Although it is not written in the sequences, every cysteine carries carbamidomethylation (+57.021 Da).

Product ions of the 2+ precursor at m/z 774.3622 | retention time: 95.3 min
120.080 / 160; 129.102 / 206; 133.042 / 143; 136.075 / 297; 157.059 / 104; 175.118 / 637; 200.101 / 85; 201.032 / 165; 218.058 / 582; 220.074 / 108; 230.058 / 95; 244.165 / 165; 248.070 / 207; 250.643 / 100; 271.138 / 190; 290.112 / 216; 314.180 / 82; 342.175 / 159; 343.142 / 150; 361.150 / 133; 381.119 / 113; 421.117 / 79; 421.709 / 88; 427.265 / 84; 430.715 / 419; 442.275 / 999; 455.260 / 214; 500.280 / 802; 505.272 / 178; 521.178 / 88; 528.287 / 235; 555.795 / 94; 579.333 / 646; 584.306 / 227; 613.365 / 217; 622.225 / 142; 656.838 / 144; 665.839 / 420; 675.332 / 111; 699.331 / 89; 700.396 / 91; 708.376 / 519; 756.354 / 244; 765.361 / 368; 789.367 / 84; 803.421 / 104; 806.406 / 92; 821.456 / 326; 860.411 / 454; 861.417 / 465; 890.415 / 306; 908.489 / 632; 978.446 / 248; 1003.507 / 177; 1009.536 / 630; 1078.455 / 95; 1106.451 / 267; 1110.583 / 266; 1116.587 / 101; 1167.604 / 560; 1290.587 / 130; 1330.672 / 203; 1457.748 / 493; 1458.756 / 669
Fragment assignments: {"y1 +R": 175.12, "y4 +PAV": 442.28, "y5 +H": 579.33, "y6 +E": 708.38, "y7 +I": 821.46, "y8 +S": 908.49, "y9 +T": 1009.54, "y9 2+": 505.27, "y10 +T": 1110.58, "y10 2+": 555.80, "y11 +G": 1167.60, "y11 2+": 584.31, "y12 +Y": 1330.67, "y12 2+": 665.84, "b2 +GC": 218.06, "b3 +Y": 381.12, "b10": 1106.45, "y12-H2O 2+": 656.84, "b5-H2O": 521.18, "b6-H2O": 622.23, "a10": 1078.46, "precursor-H2O 2+": 765.36, "Imm-C(cam)": 133.04, "Imm-Y": 136.08}
Best match: GCYGTTSIEHPAVR
Match probability: 0.99
Alternatives: none found
Modifications: only the fixed ones
Explained intensity: 51%
Bonds covered: 10 of 13
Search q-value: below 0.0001
Neutral mass: 1546.710 Da

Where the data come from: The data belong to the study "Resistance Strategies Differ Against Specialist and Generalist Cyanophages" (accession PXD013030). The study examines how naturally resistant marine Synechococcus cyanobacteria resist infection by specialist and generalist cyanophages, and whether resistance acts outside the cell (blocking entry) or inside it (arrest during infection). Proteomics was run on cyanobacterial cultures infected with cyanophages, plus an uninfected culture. Experimental condition: organism: Synechococcus; treatment: cyanophage infection. The proteins had been digested by trypsin. Run on Q Exactive, fragmented with HCD.